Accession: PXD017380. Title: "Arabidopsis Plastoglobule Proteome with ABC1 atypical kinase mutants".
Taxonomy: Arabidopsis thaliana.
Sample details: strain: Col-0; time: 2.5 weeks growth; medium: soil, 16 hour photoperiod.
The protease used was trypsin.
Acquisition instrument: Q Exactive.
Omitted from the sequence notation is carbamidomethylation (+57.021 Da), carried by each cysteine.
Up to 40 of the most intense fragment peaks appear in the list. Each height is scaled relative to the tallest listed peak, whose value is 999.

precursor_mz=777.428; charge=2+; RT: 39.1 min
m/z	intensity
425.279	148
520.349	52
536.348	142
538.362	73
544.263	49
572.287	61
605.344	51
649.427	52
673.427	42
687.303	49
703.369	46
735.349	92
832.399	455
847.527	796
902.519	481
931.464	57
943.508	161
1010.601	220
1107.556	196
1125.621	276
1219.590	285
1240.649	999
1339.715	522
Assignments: y4 at 536.348, y5 +I at 649.427, y7 +PT at 847.527, y8 +Y at 1010.601, y9 +D at 1125.621, y10 +D at 1240.649, y11 +V at 1339.715, b5 at 544.263, internal PTIL at 425.279, internal PTILL at 538.362
Peptide call: LTVDDYPTILLYK [99%]
PTMs: none | Chemical formula: C74H116N14O22 | Calculated monoisotopic mass: 1552.8389 Da | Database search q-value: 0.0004 | Observed mass: 1552.841 Da